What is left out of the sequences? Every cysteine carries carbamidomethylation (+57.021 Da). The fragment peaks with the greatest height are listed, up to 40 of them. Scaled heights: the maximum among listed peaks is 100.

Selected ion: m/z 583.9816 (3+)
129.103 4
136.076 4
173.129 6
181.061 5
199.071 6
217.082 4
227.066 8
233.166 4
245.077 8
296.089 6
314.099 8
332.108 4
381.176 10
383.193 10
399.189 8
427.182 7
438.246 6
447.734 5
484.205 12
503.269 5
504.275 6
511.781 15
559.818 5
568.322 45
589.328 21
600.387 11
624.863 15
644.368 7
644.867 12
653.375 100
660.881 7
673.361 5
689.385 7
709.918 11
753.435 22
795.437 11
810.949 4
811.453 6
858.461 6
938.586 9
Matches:
  EDSLGILFPFRDRGK (confidence 99%)
PTMs: none; Elemental formula: C79H124N22O23; Theoretical neutral mass: 1748.9210 Da; Bonds covered: 8 of 14; Protein match: Sal-like protein 1 (SALL1, Q9NSC2); Location: 983-997; Taxon: Homo sapiens; Order taken from the database: P9-K15
Ion assignments:
y(1)-H2O+: 129.103
a(2)+: 217.082
b(2)-H2O+: 227.066
b(2)+: 245.077
b(3)-H2O+: 314.099
b(3)+: 332.108
b(4)-H2O+: 427.182
y(7)++: 438.246
b(5)-H2O+: 484.205
y(8)-NH3++: 503.269
y(8)++: 511.781
y(9)++: 568.322
y(10)++: 624.863
y(11)-H2O++: 644.368
y(11)-NH3++: 644.867
y(11)++: 653.375
y(12)++: 709.918
y(13)++: 753.435
y(14)++: 810.949
y(14)++ iso1: 811.453
y(7)-NH3+: 858.461

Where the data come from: Source organism: Homo sapiens. Sample details: strain: U2OS; treatment: hydroxyurea; time: 2 h; extract: His10-SUMO-2 conjugate purification (denaturing). The protease used was trypsin. Fragmented by HCD.